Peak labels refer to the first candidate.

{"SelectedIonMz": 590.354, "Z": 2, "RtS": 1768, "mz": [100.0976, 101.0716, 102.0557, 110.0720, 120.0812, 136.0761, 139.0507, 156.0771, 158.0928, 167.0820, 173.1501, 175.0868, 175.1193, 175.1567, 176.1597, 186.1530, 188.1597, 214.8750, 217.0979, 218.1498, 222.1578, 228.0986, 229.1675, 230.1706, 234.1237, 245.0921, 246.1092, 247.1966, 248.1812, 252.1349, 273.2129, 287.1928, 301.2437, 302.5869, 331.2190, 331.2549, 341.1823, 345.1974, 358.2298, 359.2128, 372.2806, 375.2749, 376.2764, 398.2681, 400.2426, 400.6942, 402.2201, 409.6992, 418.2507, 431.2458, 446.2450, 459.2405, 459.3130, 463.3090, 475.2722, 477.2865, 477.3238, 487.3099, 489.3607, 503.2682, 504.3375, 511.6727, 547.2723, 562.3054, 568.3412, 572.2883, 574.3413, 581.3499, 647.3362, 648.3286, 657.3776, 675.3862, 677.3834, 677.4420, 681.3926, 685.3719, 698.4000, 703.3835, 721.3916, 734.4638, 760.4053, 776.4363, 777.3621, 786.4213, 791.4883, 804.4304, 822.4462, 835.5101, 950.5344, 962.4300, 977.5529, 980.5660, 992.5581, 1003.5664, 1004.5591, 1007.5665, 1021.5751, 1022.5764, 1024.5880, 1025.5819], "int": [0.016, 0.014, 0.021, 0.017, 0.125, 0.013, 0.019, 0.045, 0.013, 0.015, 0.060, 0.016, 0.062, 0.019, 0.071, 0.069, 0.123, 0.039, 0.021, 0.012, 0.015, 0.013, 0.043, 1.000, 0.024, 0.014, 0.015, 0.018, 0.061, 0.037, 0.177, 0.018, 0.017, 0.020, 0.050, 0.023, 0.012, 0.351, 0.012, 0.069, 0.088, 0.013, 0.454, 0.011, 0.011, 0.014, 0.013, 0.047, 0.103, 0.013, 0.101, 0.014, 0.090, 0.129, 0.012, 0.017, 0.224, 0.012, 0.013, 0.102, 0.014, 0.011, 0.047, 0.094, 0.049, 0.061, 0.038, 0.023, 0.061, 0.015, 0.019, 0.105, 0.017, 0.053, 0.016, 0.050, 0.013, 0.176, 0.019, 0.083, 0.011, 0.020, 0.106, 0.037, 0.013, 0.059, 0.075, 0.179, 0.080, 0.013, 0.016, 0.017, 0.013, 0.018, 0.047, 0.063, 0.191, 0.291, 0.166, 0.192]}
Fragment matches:
  228.10 int TGS-H2O
  230.17 tag ion
  246.11 int TGS
  345.20 b1
  376.28 y1
  446.25 b2
  459.31 y2-H2O
  475.27 a3
  477.32 y2
  503.27 b3
  572.29 b4-H2O
  581.35 p-H2O^2
  675.39 a5
  677.44 y4
  685.37 b5-H2O
  703.38 b5
  734.46 y5
  776.44 a6
  786.42 b6-H2O
  804.43 b6
  835.51 y6
Call: (tmt)-DTGSLTK(tmt) - 95%
Formula: C45[13C]8H92N10[15N]2O17
Explained intensity: 47%
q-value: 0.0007
Protein's organism: Mus musculus
Residues the ladder does not order: S4-L5

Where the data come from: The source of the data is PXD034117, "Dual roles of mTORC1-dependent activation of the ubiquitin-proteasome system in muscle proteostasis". Origin (species): Mus musculus. Sample details: material: skeletal muscle. Proteolysis: trypsin. Mass spectrometer: Q Exactive HF.